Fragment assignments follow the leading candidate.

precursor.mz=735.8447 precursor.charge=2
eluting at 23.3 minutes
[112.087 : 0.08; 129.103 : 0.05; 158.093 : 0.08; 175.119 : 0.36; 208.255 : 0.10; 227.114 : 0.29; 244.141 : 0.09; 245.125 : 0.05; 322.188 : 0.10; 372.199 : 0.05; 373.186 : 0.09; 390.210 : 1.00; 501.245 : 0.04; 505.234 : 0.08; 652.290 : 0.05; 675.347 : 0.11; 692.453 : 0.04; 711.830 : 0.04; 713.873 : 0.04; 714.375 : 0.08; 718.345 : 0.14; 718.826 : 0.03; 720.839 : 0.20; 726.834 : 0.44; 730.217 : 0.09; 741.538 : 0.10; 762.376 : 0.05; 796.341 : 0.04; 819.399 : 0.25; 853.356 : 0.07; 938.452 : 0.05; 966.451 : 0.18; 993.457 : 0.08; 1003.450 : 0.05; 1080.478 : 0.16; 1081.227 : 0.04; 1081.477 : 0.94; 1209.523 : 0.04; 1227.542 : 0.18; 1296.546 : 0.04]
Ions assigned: 175.119 y1 +R, 819.399 y7, 966.451 y8 +F, 505.234 b4, 652.290 b5 +F, 1080.478 b9, 1209.523 b10 +E, 1296.546 b11 +S, 158.093 y1-NH3, 244.141 y2-H2O, 245.125 y2-NH3, 373.186 y3-H2O, 726.834 precursor-H2O^2+, 112.087 Imm-R-NH3
Match: VEEFFDAEIESR 50% / DKFSEHFNQYR 20%
Measured neutral mass: 1469.675 Da

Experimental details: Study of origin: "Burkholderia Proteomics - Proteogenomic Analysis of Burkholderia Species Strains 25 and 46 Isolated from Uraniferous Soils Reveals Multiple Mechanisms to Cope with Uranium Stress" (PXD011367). Material from Burkholderia sp. H5.7(2011) was analysed. Sample conditions: strain: SRS-46; genome: SAMN08567954; material: cells; treatment: untreated (no uranium); dose: 0 µM uranium; time: 1 day; medium: 4 M medium with 0.04% yeast extract. The protein sample was treated with trypsin for digestion. Data were collected on Q Exactive.